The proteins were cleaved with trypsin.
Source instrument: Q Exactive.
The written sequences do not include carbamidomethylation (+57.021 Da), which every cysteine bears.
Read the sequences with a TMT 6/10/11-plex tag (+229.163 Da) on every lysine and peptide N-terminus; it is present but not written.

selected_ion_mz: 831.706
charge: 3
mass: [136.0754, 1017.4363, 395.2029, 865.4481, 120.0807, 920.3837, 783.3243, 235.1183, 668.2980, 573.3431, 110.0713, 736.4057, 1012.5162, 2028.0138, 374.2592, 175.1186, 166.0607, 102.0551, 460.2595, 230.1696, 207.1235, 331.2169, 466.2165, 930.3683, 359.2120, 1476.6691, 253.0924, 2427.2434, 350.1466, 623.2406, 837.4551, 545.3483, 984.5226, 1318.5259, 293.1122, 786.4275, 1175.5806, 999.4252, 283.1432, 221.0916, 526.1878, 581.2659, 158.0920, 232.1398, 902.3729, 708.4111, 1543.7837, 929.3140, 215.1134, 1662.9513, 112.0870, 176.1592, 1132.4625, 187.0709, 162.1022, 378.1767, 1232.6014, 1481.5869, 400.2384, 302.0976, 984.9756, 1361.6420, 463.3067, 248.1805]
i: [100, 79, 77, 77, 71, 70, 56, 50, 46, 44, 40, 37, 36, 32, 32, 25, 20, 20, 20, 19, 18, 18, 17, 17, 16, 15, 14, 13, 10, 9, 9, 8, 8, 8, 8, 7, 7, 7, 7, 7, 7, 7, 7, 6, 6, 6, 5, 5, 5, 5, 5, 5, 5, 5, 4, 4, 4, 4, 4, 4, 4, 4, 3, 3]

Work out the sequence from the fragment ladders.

The neutral mass of the precursor (m/z 831.706, 3+) is 2492.096 Da.

y ions, from the C-terminus, starting at water plus a proton (19.018):
y1 175.1186: +156.1008 = R
y2 232.1398: +57.0212 = G
y3 395.2029: +163.0631 = Y
y ion 581.2659: +186.0630 = perhaps W, or A + D, or E + G (order unknown)
y ion 668.2980: +87.0321 = S
y ion 783.3243: +115.0263 = D
y ion 920.3837: +137.0594 = H
y ion 1017.4363: +97.0526 = P
y ion 1132.4625: +115.0262 = D
y ion 1318.5259: +186.0634 = perhaps W, or A + D, or E + G (order unknown)
y ion 1481.5869: +163.0610 = Y
MH+ exceeds the last y ion by 1011.52, corresponding to a gap (residues unknown)

b ladder from the N-terminus, baseline proton = 1.007:
b1 359.2120: +358.2047 = E with the terminal +229.16
b2 460.2595: +101.0475 = T
b3 573.3431: +113.0836 = L/I
b4 736.4057: +163.0626 = Y
b5 865.4481: +129.0424 = E
b6 1012.5162: +147.0681 = F
b7 1175.5806: +163.0644 = Y
b8 1232.6014: +57.0208 = G
b9 1361.6420: +129.0406 = E
b10 1476.6691: +115.0271 = D

These singly charged ions give only part of the sequence: ETLYEFYGEDPHDS{186.0630}YGR. L = Leu or Ile.

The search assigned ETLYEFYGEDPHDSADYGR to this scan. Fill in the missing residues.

AD accounts for the 186.0630 gap (calc. 186.064).
The peptide's calculated mass is 2492.097 Da.

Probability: 99%
Labelled peaks:
| m/z | ion |
|---|---|
| 102.0551 | imm. E |
| 110.0713 | imm. H |
| 112.0870 | imm. R-NH3 |
| 120.0807 | imm. F |
| 136.0754 | imm. Y |
| 158.0920 | y_1-NH3 |
| 175.1186 | y_1 |
| 187.0709 | int(GE) |
| 207.1235 | int(PH-CO) |
| 215.1134 | y_2-NH3 |
| 221.0916 | int(YG) |
| 230.1696 | cleaved tag |
| 232.1398 | y_2 |
| 235.1183 | int(PH) |
| 253.0924 | int(HD) |
| 293.1122 | int(YE) |
| 302.0976 | int(GED) |
| 331.2169 | a_1 |
| 350.1466 | int(DPH) |
| 359.2120 | b_1 |
| 378.1767 | y_3-NH3 |
| 395.2029 | y_3 |
| 460.2595 | b_2 |
| 545.3483 | a_3 |
| 573.3431 | b_3 |
| 581.2659 | y_5 |
| 623.2406 | int(PHDSAD) |
| 668.2980 | y_6 |
| 708.4111 | a_4 |
| 736.4057 | b_4 |
| 783.3243 | y_7 |
| 837.4551 | a_5 |
| 865.4481 | b_5 |
| 902.3729 | y_8-H2O |
| 920.3837 | y_8 |
| 984.5226 | a_6 |
| 999.4252 | y_9-H2O |
| 1012.5162 | b_6 |
| 1017.4363 | y_9 |
| 1132.4625 | y_10 |
| 1175.5806 | b_7 |
| 1232.6014 | b_8 |
| 1318.5259 | y_12 |
| 1361.6420 | b_9 |
| 1476.6691 | b_10 |
| 1481.5869 | y_13 |